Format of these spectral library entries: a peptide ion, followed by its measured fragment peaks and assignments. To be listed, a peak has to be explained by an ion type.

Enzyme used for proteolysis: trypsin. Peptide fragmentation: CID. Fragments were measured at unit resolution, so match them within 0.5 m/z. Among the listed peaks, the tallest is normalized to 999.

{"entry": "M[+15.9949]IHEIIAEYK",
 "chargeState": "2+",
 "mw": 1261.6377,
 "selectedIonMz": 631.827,
 "peak_list": {"233.17": [99, "a(2)"], "310.20": [631, "y(2)"], "380.26": [68, "b(3)-H2O"], "439.30": [74, "y(3)"], "501.80": [555, "y(8)(2+)"], "510.24": [194, "y(4)"], "527.26": [166, "b(4)"], "622.60": [883, "precursor-H2O(2+)"], "640.33": [111, "b(5)"], "736.39": [158, "y(6)"], "753.31": [166, "b(6)"], "824.43": [148, "b(7)"], "865.39": [232, "y(7)"], "866.41": [82, "y(7)+i"], "953.36": [999, "b(8)"], "954.45": [304, "b(8)+i"], "1002.40": [374, "y(8)"], "1003.42": [290, "y(8)+i"], "1116.53": [177, "b(9)"], "1117.60": [65, "b(9)+i"]}}
Estimated probability: 99%